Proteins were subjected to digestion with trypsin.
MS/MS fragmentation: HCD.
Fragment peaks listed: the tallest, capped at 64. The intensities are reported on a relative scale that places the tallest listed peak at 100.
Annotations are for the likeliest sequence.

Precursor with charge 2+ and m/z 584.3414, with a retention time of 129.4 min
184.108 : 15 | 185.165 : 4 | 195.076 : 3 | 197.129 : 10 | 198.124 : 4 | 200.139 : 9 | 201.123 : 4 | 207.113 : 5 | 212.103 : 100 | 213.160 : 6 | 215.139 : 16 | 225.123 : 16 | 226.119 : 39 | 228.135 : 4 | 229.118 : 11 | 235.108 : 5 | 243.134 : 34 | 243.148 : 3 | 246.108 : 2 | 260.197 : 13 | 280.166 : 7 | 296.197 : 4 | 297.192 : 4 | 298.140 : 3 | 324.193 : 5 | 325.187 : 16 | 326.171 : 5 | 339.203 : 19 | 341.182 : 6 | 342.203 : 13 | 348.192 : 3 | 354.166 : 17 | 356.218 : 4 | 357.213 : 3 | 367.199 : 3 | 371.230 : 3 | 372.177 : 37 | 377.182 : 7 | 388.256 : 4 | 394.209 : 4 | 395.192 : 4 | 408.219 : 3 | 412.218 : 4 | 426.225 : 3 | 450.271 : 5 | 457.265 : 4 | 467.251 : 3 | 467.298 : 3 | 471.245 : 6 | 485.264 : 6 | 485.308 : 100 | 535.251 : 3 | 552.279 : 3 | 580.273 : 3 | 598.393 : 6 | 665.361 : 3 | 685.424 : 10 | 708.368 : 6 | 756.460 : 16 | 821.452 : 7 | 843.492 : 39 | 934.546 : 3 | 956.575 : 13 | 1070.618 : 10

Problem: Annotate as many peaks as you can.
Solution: y2 +LK (260.197); y3 +Q (388.256); y4 +P (485.308); y5 +I (598.393); y6 +S (685.424); y7 +A (756.460); y8 +S (843.492); y9 +I (956.575); y10 +N (1070.618); b2 +PN (212.103); b3 +I (325.187); b4 +S (412.218); y3-NH3 (371.230); y4-H2O (467.298); b2-NH3 (195.076); b4-H2O (394.209); b4-NH3 (395.192); b6-H2O (552.279); b7-H2O (665.361); a2 (184.108); a3 (297.192); internal-PQ-CO (198.124); internal-NI-CO (200.139); internal-IS (201.123); internal-PQ (226.119); internal-NI (228.135); internal-SAS (246.108); internal-IPQ (339.203)

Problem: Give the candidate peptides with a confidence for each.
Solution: PNISASIPQLK
Certainty: 99%
Alternative assignments: none close